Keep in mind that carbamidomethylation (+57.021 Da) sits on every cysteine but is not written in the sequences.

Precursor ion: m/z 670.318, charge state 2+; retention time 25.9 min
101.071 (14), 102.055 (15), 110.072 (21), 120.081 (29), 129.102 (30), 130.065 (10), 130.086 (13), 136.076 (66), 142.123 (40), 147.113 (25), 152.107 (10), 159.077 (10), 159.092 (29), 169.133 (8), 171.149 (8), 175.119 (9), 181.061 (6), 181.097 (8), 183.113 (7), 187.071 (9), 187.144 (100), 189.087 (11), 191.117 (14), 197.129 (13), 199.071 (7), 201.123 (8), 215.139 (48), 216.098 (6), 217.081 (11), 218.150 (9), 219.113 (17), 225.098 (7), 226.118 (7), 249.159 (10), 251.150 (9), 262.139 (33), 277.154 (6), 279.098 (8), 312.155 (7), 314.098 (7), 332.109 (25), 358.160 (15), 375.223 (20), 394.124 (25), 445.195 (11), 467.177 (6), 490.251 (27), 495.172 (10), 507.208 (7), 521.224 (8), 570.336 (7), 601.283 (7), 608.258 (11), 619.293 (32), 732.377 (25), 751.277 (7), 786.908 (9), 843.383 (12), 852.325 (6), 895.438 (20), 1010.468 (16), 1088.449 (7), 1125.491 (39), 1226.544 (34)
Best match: ITDN(+0.98)YIEDIDK
Est. probability: 0.99
Other contenders: none
PTMs: deamidation on N4 | Formula: C58H90N12O24 | Theoretical neutral mass: 1338.6191 Da | Explained intensity: 68% | Backbone bonds with an ion: 10 of 10 | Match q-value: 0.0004 | Protein match: Ribosome-recycling factor (frr, L7VNV3) | Position in protein: 162-172 | Taxon: Thermoclostridium stercorarium | Residues whose order the peaks leave open: none
Peak labels:
147.113 y1
262.139 y2
375.223 y3
490.251 y4
619.293 y5
732.377 y6
895.438 y7
1010.468 y8
1125.491 y9
1226.544 y10
215.139 b2
445.195 b4
608.258 b5
129.102 y1-H2O
130.086 y1-NH3
601.283 y5-H2O
197.129 b2-H2O
312.155 b3-H2O
187.144 a2
189.087 TD-CO internal
199.071 TD-H2O internal
217.081 TD internal
249.159 YI-CO internal
277.154 YI internal
279.098 N(+0.98)Y internal
314.098 TDN(+0.98)-H2O internal
332.109 TDN(+0.98) internal
358.160 IED internal
394.124 DN(+0.98)Y internal
495.172 TDN(+0.98)Y internal
507.208 DN(+0.98)YI internal
521.224 N(+0.98)YIE internal
102.055 immonium E
136.076 immonium Y

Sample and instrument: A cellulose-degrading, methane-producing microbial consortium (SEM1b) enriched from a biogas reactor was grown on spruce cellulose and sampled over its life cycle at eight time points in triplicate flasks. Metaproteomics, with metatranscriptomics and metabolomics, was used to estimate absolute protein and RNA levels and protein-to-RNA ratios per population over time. Experimental condition: organism: SEM1b microbial consortium (Ruminiclostridium thermocellum, Coprothermobacter proteolyticus, Methanothermobacter thermautotrophicus and others); material: cells from culture; medium: spruce cellulose medium; time: 13 h. The digestion used trypsin. Instrument and fragmentation method: Q Exactive, HCD.